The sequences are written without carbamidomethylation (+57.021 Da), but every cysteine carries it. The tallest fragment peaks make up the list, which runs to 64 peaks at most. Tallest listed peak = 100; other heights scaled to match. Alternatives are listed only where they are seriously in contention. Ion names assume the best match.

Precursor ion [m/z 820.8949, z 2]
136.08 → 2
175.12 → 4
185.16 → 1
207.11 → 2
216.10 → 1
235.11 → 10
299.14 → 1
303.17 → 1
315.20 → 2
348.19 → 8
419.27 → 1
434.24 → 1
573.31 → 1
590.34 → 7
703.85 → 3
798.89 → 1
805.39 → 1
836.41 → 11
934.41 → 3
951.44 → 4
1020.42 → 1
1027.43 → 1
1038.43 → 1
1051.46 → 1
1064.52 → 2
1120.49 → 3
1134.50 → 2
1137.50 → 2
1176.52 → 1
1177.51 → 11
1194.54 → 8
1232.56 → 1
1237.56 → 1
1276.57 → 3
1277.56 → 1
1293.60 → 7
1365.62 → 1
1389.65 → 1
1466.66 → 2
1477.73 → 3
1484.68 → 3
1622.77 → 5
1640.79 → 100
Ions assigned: 175.12: y1 +R | 590.34: y5 | 836.41: y7 +MD | 951.44: y8 +D | 1137.50: y9 +W | 1194.54: y10 +G | 1293.60: y11 +V | 703.85: y12(2+) +L | 1477.73: y13 +A | 235.11: b2 +YA | 348.19: b3 +L | 805.39: b7 | 1051.46: b9 +MD | 1466.66: b13 | 573.31: y5-17 | 934.41: y8-17 | 1120.49: y9-17 | 1176.52: y10-18 | 1177.51: y10-17 | 1276.57: y11-17 | 1389.65: y12-17 | 1134.50: b10-18 | 207.11: a2 | 1640.79: precursor | 136.08: Imm-Y
Plausible peptides: {"YALVGWDMDTTGRR": 0.99}
Mods: none | Formula: C71H109N21O22S | Calculated monoisotopic mass: 1639.7777 Da | Explained intensity: 87% | Bonds covered: 9 of 13 | Measured neutral mass: 1639.775 Da

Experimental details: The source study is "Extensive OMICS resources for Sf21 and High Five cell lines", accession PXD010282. The study's record names Spodoptera frugiperda and Trichoplusia ni. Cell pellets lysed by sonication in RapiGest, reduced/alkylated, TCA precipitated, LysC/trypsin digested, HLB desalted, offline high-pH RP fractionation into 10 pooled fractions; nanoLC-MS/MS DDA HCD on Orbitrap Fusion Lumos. The sample: strain: High Five; material: cells; extract: tryptic peptides, high pH reversed-phase prefractionated; method: MaxQuant Andromeda peak list, HCD FTMS. Enzyme: trypsin. Peaks come from MaxQuant's processed lists, in which most multiply charged fragments are given as 1+.